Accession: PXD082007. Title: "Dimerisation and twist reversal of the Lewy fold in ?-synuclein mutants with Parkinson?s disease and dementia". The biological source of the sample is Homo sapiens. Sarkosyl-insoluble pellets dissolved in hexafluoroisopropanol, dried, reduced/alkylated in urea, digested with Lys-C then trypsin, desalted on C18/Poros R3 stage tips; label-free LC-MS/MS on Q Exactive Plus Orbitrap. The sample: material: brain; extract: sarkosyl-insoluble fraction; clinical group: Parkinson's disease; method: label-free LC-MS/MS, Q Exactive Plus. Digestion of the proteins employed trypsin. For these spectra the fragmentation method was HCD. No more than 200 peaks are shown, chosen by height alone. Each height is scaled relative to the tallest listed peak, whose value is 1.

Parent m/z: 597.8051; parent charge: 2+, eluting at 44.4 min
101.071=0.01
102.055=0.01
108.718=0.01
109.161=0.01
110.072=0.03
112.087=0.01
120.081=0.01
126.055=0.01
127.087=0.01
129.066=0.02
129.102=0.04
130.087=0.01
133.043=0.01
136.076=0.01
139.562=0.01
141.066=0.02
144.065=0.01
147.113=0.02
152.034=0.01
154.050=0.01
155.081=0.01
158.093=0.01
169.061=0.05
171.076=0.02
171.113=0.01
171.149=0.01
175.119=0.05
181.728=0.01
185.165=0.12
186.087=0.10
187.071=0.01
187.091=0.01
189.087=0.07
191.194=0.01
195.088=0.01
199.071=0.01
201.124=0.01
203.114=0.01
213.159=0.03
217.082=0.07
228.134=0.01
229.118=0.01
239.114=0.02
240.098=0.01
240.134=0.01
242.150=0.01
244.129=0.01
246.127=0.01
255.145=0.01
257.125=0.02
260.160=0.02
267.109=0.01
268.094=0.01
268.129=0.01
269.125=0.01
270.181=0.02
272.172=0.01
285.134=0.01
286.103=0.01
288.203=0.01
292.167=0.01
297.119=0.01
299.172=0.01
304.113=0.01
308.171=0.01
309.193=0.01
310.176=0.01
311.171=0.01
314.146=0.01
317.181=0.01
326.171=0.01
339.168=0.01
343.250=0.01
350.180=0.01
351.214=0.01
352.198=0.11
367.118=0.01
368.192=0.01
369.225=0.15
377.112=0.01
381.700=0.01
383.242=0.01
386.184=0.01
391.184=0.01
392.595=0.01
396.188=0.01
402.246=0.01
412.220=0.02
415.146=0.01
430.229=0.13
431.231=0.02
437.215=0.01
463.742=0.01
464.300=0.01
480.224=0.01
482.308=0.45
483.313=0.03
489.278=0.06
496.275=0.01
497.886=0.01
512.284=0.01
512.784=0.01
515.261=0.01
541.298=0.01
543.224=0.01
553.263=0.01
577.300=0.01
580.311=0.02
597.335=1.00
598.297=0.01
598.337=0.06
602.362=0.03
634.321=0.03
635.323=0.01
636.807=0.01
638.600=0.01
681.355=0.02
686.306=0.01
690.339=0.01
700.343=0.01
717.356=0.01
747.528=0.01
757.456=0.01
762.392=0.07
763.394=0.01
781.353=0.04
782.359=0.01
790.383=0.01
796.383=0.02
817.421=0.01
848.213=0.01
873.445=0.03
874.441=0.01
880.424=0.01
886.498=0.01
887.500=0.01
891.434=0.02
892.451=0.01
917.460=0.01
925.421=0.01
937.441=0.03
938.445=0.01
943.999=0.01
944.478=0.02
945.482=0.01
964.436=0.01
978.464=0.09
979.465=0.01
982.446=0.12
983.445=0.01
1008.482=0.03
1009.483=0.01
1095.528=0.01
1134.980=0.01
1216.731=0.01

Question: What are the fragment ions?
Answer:
mz,ion
101.071,immonium Q
102.055,immonium E
129.102,y(1)-18
130.087,y(1)-17
136.076,immonium Y
147.113,y(1)
185.165,a(2)
213.159,b(2)
270.181,b(3)
292.167,y(2)-18
310.176,y(2)
496.275,y(4)
553.263,b(6)-18
681.355,y(6)
796.383,y(7)
925.421,y(8)
964.436,y(9)-18
982.446,y(9)
983.445,y(9) isotope
1095.528,y(10)

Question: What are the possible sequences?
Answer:
  VIGEDGQSVYK 99%

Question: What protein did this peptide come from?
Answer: Serine/threonine-protein kinase TBK1 (TBK1, Q9UHD2), residues 144 to 154.

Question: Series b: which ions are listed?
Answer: b2 and b3.

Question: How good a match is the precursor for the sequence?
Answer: Calculation gives m/z 597.8037, hence an error of +2.4 ppm.